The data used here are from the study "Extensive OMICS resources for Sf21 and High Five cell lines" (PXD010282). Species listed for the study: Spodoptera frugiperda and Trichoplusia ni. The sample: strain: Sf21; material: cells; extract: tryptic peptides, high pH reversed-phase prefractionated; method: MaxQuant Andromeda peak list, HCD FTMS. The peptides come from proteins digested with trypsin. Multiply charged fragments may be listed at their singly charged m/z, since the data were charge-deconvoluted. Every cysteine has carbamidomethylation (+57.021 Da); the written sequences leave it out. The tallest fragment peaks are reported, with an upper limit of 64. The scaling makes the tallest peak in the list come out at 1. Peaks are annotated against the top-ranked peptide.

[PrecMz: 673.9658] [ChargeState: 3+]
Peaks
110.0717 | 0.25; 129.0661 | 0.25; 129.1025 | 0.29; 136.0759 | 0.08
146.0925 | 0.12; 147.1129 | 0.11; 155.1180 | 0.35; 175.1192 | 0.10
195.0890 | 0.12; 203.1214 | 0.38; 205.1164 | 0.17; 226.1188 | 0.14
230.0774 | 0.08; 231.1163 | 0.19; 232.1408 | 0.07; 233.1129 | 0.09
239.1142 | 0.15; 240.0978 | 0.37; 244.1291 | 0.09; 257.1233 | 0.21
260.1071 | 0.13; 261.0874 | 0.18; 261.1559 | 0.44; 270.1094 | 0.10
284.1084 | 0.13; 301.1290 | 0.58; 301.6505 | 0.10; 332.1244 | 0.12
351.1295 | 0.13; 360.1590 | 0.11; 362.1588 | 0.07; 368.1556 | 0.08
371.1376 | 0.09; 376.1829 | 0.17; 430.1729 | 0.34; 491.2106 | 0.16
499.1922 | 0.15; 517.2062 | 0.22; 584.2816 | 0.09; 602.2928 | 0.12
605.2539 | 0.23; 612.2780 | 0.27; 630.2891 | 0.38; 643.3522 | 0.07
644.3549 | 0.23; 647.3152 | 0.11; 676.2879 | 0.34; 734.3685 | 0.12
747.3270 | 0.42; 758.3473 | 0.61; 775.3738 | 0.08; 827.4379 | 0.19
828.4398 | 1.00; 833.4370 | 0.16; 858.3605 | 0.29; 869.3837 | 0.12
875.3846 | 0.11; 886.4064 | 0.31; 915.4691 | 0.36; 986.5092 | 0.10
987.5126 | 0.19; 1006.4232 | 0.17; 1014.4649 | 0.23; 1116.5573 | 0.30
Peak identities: y1 +K (147.1129) | y2 +N (261.1559) | y3 +D (376.1829) | y4 +D (491.2106) | y5 +N (605.2539) | y6 +A (676.2879) | y7 +A (747.3270) | y8 +Q (875.3846) | y9 +M (1006.4232) | b2 +YH (301.1290) | b3 +E (430.1729) | b4 +S (517.2062) | b5 +L (630.2891) | b6 +Q (758.3473) | b7 +Q (886.4064) | b8 +Q (1014.4649) | y1-H2O (129.1025) | y2-NH3 (244.1291) | y8-NH3 (858.3605) | b4-H2O (499.1922) | b5-H2O (612.2780) | b7-NH3 (869.3837) | a5 (602.2928) | int ND (230.0774) | int QQ (257.1233) | int QM (260.1071) | immonium H (110.0717) | immonium Y (136.0759)
Top hit: YHESLQQQMQAANDDNK (0.99)
Calculated mass: 2018.8752 Da
Explained intensity: 51%
Bond coverage: 15 of 16
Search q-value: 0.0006
Source protein: SFRICE_003215 (SFRICE_003215, A0A2H1VT64)
Protein's organism: Spodoptera frugiperda
Neutral mass: 2018.876 Da